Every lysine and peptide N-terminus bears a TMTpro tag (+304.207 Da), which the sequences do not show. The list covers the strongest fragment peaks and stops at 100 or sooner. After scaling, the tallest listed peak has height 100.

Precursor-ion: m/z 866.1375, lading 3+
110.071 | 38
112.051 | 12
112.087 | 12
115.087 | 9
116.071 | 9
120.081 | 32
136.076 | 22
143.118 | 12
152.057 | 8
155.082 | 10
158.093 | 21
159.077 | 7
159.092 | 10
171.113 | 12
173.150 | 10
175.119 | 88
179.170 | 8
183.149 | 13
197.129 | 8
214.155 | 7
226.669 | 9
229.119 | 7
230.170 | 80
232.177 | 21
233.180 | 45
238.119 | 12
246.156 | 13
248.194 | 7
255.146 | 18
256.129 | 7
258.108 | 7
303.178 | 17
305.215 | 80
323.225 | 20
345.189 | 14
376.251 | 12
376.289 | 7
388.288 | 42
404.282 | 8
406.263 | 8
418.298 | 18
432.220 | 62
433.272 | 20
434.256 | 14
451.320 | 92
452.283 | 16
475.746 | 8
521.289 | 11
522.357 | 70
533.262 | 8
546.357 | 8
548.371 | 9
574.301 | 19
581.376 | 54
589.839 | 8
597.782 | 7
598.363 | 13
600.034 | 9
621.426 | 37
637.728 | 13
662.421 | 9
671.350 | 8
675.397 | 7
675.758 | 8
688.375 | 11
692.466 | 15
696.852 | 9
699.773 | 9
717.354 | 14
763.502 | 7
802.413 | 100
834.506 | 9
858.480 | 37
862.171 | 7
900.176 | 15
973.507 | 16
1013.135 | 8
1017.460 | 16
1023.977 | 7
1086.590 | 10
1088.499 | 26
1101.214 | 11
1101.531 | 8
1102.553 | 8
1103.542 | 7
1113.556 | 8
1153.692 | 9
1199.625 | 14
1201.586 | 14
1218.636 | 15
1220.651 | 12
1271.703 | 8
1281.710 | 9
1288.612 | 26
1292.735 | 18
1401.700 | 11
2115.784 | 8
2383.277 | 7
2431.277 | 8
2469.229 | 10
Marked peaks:
mz,ion
175.119,y1
246.156,y2
303.178,y3
432.220,y4
717.354,y7
1017.460,y10
1088.499,y11
1201.586,y12
1288.612,y13
1401.700,y14
434.256,b1
521.289,b2
598.363,b5^2
158.093,y1-NH3
973.507,y16-NH3^2
406.263,a1
258.108,int. EGA
112.087,imm(R-NH3)
305.215,cleaved tag
Likeliest peptide: ESLKELSLAGNELGDEGAR
Conf.: 99%
Theoretical neutral mass: 2595.4001 Da
Share of listed intensity explained: 26%
Backbone bonds with an ion: 12 of 18
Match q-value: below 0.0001
Protein's organism: Homo sapiens

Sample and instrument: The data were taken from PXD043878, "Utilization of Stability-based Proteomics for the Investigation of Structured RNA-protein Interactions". Taxonomy: Homo sapiens. Sample conditions: strain: LNCaP; material: nuclear lysate. Enzyme: trypsin. Run on Orbitrap Exploris 480, fragmented with HCD.